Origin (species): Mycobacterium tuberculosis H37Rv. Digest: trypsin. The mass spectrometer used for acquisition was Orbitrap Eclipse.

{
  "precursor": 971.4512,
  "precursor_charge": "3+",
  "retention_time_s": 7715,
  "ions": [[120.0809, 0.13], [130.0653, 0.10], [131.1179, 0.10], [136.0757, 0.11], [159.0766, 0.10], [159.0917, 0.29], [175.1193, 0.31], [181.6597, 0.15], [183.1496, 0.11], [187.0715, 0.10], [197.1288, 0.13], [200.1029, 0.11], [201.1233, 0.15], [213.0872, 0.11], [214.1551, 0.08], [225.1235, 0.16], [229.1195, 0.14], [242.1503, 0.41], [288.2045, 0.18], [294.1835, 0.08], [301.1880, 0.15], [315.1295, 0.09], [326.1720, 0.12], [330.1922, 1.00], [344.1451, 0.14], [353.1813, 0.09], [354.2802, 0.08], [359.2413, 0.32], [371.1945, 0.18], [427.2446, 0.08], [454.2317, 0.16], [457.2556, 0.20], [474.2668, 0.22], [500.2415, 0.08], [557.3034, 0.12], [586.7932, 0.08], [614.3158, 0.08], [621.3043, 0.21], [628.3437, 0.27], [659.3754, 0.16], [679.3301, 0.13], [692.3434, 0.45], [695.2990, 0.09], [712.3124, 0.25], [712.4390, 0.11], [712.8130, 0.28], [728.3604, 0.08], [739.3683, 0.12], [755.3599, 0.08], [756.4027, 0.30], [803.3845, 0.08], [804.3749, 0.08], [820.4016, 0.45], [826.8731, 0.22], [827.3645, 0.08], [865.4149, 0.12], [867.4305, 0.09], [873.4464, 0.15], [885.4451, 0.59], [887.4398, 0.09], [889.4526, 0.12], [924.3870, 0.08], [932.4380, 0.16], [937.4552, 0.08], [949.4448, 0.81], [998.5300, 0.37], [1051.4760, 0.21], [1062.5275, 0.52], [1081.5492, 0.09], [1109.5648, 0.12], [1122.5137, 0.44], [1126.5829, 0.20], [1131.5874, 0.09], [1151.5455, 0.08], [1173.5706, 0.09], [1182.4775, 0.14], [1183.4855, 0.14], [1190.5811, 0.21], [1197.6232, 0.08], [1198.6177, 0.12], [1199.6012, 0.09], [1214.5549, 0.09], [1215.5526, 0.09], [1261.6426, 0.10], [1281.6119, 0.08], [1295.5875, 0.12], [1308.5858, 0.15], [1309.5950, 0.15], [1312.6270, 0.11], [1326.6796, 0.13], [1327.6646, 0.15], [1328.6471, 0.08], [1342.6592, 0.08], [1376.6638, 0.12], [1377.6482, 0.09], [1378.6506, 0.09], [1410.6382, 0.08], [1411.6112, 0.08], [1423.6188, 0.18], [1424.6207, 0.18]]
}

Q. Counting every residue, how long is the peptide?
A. 25 residues in total.

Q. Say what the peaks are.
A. 175.12 is y1 +R | 288.20 is y2 +L | 359.24 is y3 +A | 474.27 is y4 +D | 621.30 is y5 +M[+15.9949] | 692.34 is y6 +A | 820.40 is y7 +Q | 949.44 is y8 +E | 1062.53 is y9 +L | 1190.58 is y10 +Q | 1261.64 is y11 +A | 1376.66 is y12 +D | 242.15 is b2 +LQ | 371.19 is b3 +E | 500.24 is b4 +E | 728.36 is b6 +LD | 865.41 is b7 +H | 1051.48 is b9 +AD | 1122.51 is b10 +A | 1308.59 is b11 +W | 1423.62 is b12 +D | 712.31 is b12++ | 557.30 is y5-CH4SO | 628.34 is y6-CH4SO | 756.40 is y7-CH4SO | 803.38 is y7-NH3 | 885.45 is y8-CH4SO | 998.53 is y9-CH4SO | 1126.58 is y10-CH4SO | 1173.57 is y10-NH3 | 586.79 is y10-H2O++ | 1197.62 is y11-CH4SO | 225.12 is b2-NH3 | 353.18 is b3-H2O | 214.16 is a2 | 159.08 is internal AD-CO | 187.07 is internal AD | 200.10 is internal AQ | 201.12 is internal LD-CO | 229.12 is internal LD | 315.13 is internal DAQ | 344.15 is internal DLD | 159.09 is immonium W | 712.81 is b12++ iso1 | 1198.62 is y11-CH4SO iso1 | 1309.60 is b11 iso1 | 1424.62 is b12 iso1

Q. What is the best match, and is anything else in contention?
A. LQEELDHADAWDLDAQLEQAM[+15.9949]DALR, confident, 99%

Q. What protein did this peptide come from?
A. Energy-dependent translational throttle protein EttA (ettA, P9WQK3), residues 125 to 149.